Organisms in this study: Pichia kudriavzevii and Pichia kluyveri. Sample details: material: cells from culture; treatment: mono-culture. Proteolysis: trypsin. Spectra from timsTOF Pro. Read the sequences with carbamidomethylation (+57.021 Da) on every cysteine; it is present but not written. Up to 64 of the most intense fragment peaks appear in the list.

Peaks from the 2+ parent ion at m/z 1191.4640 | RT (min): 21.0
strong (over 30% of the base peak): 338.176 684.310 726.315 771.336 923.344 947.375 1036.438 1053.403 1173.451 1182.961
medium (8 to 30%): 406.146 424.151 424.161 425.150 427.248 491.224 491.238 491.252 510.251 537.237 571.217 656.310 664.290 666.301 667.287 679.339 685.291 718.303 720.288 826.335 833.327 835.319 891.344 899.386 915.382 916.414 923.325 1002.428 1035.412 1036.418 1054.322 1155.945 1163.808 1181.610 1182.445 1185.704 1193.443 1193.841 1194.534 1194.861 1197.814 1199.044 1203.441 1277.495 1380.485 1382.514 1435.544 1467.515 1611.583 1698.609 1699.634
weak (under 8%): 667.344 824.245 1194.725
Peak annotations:
y2	338.176
y5	718.303
y6	833.327
y8	947.375
y12	1380.485
y13	1467.515
y15	1611.583
y16	1698.609
y17^2	923.344
y19^2	1053.403
b3	424.151
b4	537.237
b5	684.310
b6	771.336
b8	915.382
b9	1002.428
b11	1277.495
b13	1435.544
y11-NH3	1203.441
b3-H2O	406.146
b5-H2O	666.301
a5	656.310
parent-H2O^2	1182.445
parent-NH3^2	1182.961
Best candidate: EFM[Oxidation]IFSGSSCDASGGDCGYYR, confident
PTMs: oxidation on M3 | Formula: C99H140N26O37S3 | Mass error: +4.2 ppm | Intensity explained: 49% | Cleavages seen: 12 of 20 | Measured neutral mass: 2380.913 Da | Stretches of unproven order: E1-F2, G7-S8, C10-D11, A12-S13, C17-Y19, Y20-R21